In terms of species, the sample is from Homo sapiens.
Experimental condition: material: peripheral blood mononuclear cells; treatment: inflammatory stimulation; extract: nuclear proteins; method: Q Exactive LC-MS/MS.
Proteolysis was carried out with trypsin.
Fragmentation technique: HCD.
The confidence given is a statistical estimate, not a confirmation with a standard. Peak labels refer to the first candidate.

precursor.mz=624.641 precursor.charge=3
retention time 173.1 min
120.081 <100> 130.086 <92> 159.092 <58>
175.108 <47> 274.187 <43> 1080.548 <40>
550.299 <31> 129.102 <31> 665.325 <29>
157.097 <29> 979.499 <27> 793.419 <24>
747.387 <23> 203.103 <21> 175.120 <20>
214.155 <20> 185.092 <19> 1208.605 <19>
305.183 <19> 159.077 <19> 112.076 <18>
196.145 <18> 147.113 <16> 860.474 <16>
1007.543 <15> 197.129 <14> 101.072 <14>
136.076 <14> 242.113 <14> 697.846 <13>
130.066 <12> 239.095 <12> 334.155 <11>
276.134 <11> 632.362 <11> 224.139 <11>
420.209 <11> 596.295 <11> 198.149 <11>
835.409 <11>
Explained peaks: 175.120 = y1 +R, 274.187 = y2 +V, 550.299 = y4 +FE, 665.325 = y5 +D, 793.419 = y6 +K, 979.499 = y7 +W, 1080.548 = y8 +T, 1208.605 = y9 +Q, 697.846 = y10²⁺ +W, 835.409 = y13²⁺ +GAF, 203.103 = b2 +TT, 596.295 = y9-NH3²⁺, 185.092 = b2-H2O, 242.113 = b3-H2O, 175.108 = a2, 159.077 = internal-TG, 276.134 = internal-GAF, 334.155 = internal-FW, 101.072 = Imm-Q, 120.081 = Imm-F, 159.092 = Imm-W
Proposed peptide: TTGAFWQTWKDFEVR
Confidence: confident, 99%
Calculated monoisotopic mass: 1870.9002 Da
Share of listed intensity explained: 60%
Backbone bonds with an ion: 10 of 14
Protein match: Pre-mRNA-splicing factor SYF1 (XAB2, Q9HCS7)
Residues: 699-713
Taxon: Homo sapiens
Precursor neutral mass: 1870.901 Da